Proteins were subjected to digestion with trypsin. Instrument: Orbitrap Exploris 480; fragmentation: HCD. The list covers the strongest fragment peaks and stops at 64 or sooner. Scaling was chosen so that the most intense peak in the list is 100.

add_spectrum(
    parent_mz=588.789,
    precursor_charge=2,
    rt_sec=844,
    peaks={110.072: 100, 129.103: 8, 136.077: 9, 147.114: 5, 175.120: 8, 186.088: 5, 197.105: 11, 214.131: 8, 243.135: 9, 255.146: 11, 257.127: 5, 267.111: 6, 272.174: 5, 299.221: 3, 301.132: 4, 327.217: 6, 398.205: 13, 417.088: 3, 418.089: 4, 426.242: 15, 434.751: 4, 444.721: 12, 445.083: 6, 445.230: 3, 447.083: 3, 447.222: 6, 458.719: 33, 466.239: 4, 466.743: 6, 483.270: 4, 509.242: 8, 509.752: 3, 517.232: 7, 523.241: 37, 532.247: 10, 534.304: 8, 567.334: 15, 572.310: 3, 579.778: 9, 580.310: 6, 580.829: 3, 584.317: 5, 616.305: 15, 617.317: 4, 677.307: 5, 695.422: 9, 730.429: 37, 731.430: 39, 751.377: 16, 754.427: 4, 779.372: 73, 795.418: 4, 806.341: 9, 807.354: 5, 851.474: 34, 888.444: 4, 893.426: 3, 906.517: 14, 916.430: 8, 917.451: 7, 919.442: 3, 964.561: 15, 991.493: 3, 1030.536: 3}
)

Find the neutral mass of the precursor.
By the relation M = (m/z − 1.00728) × 2, M is 1175.563 Da.

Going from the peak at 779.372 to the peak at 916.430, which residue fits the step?
The match is histidine (H): gap 137.058, residue mass 137.059.

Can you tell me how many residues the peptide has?
10 residues.

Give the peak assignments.
m/z 110.072: immonium H
m/z 136.077: immonium Y
m/z 214.131: int(RG)
m/z 243.135: y2-H2O
m/z 267.111: int(HE)
m/z 301.132: int(YH)
m/z 398.205: y3
m/z 458.719: b8^2+
m/z 523.241: b9^2+
m/z 579.778: precursor-H2O^2+
m/z 616.305: b6
m/z 751.377: a7
m/z 779.372: b7
m/z 916.430: b8

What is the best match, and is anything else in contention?
1) SRGSEVYHEL, 0.98

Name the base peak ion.
m/z: 110.072 | Ion: immonium H | Description: the immonium ion of histidine